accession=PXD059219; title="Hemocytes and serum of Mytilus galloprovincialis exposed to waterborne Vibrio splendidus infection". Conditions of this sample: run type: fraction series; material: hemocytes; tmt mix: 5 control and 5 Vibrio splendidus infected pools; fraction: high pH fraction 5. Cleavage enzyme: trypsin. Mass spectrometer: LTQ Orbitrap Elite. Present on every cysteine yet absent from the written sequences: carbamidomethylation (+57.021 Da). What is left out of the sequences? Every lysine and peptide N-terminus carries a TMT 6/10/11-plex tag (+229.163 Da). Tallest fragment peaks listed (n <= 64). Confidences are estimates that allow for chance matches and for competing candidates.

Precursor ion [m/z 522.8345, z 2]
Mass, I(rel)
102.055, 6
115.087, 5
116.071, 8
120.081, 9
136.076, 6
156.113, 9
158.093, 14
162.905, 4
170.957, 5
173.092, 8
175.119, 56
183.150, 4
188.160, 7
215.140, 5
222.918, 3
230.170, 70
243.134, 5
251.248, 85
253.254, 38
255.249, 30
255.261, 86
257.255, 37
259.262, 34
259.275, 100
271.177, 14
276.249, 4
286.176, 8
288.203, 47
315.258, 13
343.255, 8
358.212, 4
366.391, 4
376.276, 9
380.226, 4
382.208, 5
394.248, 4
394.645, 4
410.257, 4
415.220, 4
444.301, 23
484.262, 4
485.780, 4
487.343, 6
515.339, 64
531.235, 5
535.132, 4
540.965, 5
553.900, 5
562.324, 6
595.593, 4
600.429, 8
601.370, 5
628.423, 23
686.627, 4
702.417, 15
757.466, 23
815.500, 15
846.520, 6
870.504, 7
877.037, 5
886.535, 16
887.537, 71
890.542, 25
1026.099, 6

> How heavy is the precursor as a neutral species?
Neutral mass: 1043.654 Da; formula: (m/z − 1.00728) × 2.

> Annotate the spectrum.
175.119 → y1 +R
288.203 → y2 +L
601.370 → y5 +AIE
702.417 → y6 +T
343.255 → b1 +I
444.301 → b2 +T
515.339 → b3 +A
628.423 → b4 +I
757.466 → b5 +E
158.093 → y1-NH3
271.177 → y2-NH3
315.258 → a1
487.343 → a3
600.429 → a4
286.176 → TAI internal
415.220 → TAIE internal
102.055 → immonium E
230.170 → whole tag

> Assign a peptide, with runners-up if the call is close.
ITAIELR (confidence 0.95)